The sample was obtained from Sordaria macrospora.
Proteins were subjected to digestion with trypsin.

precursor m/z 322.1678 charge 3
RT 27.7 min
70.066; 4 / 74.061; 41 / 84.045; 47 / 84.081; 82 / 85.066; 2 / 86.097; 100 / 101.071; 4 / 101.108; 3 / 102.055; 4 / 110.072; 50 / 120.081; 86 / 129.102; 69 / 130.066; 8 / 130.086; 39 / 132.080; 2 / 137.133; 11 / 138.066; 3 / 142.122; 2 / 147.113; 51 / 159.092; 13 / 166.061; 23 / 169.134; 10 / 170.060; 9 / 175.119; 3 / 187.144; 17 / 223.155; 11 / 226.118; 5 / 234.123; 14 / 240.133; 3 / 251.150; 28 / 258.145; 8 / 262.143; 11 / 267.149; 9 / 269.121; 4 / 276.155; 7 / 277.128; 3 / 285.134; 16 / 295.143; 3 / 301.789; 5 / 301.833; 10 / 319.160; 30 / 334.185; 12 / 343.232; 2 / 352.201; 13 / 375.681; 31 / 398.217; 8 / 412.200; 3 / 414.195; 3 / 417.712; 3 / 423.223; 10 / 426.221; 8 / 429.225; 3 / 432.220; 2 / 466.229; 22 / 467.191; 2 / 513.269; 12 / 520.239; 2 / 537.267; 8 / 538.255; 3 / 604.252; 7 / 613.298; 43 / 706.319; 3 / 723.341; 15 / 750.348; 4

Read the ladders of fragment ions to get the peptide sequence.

Charge 3+ and m/z 322.1678 put the neutral mass of the precursor at 963.482 Da.

y ions: C-terminus first, starting mass water plus a proton (19.018):
y1 147.113: +128.095 = K
y2 262.143: +115.030 = D
y3 319.160: +57.017 = G
y4 466.229: +147.069 = F
y5 613.298: +147.069 = F
y6 750.348: +137.050 = H
Between the last y ion and the whole peptide (MH+): 214.14 = a gap consistent with L/I + T

So far the sequence reads <gap 214.14>HFFGDK, with masses in place of the unread parts.

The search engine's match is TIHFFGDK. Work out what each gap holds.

214.14 = TI (calculated 214.132)
Peptide mass: 963.481 Da (calculated).

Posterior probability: 99%
Fragment annotation: 147.11 (y1); 74.06 (y1++); 262.14 (y2); 319.16 (y3); 466.23 (y4); 613.30 (y5); 750.35 (y6); 375.68 (y6++); 432.22 (y7++); 352.20 (b3); 129.10 (y1-H2O); 130.09 (y1-NH3); 423.22 (y7-H2O++); 334.19 (b3-H2O); 187.14 (a2); 223.16 (int. IH-CO); 251.15 (int. IH); 267.15 (int. FF-CO); 285.13 (int. HF); 295.14 (int. FF); 398.22 (int. IHF); 467.19 (int. FFGD); 84.08 (Imm-K-NH3); 86.10 (Imm-L/I); 101.11 (Imm-K); 110.07 (Imm-H); 120.08 (Imm-F)